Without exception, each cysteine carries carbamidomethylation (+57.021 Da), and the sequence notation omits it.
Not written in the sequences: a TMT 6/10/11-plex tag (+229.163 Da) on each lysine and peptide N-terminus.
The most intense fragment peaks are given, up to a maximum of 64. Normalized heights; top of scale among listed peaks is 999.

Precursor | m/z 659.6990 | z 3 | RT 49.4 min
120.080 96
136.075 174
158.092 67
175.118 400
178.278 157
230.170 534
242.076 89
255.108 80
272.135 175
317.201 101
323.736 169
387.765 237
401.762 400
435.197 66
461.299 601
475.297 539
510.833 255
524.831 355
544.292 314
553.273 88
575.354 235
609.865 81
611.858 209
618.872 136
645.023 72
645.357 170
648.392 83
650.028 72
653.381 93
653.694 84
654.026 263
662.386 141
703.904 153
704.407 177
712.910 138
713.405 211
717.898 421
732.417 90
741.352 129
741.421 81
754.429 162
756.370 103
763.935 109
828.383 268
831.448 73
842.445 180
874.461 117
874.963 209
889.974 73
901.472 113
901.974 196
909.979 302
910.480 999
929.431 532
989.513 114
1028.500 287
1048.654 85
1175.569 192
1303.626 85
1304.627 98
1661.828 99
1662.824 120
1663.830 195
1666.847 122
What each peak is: 120.080 is F immonium, 136.075 is Y immonium, 158.092 is y1-NH3, 175.118 is y1, 230.170 is cleaved tag, 272.135 is y2-NH3, 317.201 is b1, 401.762 is b3^2+, 435.197 is y3-NH3, 475.297 is b4^2+, 524.831 is b5^2+, 553.273 is y4, 575.354 is b6^2+, 609.865 is b7-H2O^2+, 618.872 is b7^2+, 653.381 is b8-H2O^2+, 653.694 is precursor-H2O^3+, 654.026 is precursor-NH3^3+, 662.386 is b8^2+, 703.904 is b9-H2O^2+, 704.407 is b9-H2O^2+ isotope, 712.910 is b9^2+, 741.352 is y6, 754.429 is b10-H2O^2+, 828.383 is y7, 929.431 is y8, 1028.500 is y9, 1048.654 is b5, 1175.569 is y10, 1303.626 is y11, 1304.627 is y11 isotope
Candidate peptides:
  SKQFVTSSTTYNR	high, 99%
Molecular formula: C81[13C]8H143N21[15N]2O27; Calculated monoisotopic mass: 1976.0733 Da; Precursor mass error: +1.0 ppm; Explained intensity: 50%; Cleavages seen: 10 of 12; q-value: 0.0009; Measured neutral mass: 1976.075 Da

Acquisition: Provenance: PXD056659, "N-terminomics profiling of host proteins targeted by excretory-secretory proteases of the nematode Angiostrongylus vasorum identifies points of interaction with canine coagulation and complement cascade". Species in the dataset: Canis lupus familiaris and Angiostrongylus vasorum. Experimental condition: material: plasma (citrate); health: healthy; tmt channels: Angiostrongylus vasorum ESP-treated and PBS control, 5 dogs each; extract: post-polymer N-terminal peptides (TAILS). Digestion protease: trypsin. The instrument in this experiment was Orbitrap Fusion Lumos; ions were fragmented by HCD.